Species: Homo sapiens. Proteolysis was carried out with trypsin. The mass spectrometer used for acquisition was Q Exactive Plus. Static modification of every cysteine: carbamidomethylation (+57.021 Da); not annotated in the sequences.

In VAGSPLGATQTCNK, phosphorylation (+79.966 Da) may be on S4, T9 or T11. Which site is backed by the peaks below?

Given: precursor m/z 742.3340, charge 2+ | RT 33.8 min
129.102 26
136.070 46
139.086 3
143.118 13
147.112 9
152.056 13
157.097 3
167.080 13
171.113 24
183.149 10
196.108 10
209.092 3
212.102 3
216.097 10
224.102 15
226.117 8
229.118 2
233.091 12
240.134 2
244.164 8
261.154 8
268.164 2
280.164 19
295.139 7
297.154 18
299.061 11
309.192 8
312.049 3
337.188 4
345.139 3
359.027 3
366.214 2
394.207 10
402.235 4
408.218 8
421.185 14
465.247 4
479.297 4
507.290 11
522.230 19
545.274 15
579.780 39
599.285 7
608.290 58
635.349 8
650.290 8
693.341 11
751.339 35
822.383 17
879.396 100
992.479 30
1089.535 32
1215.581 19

Site assignment: S4 (VAGS[+79.9663]PLGATQTCNK). S4 fits y6 at 751.339, y8 at 879.396 and y10 at 1089.535; the alternative, T9, fails to. The site that agrees with y6 at 751.339, y8 at 879.396 and y10 at 1089.535 is S4 and not T11.

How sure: 0.99
Fragment assignments: 129.102 (y1-H2O), 143.118 (a2), 147.112 (y1), 171.113 (b2), 261.154 (y2), 268.164 (int. PLG), 297.154 (b4-H3PO4), 394.207 (b5-H3PO4), 421.185 (y3), 507.290 (b6-H3PO4), 522.230 (y4), 545.274 (y10^2), 579.780 (y11-H3PO4^2), 608.290 (y12-H3PO4^2), 635.349 (b8-H3PO4), 650.290 (y5), 693.341 (precursor-H3PO4^2), 751.339 (y6), 822.383 (y7), 879.396 (y8), 992.479 (y9), 1089.535 (y10), 1215.581 (y12-H3PO4)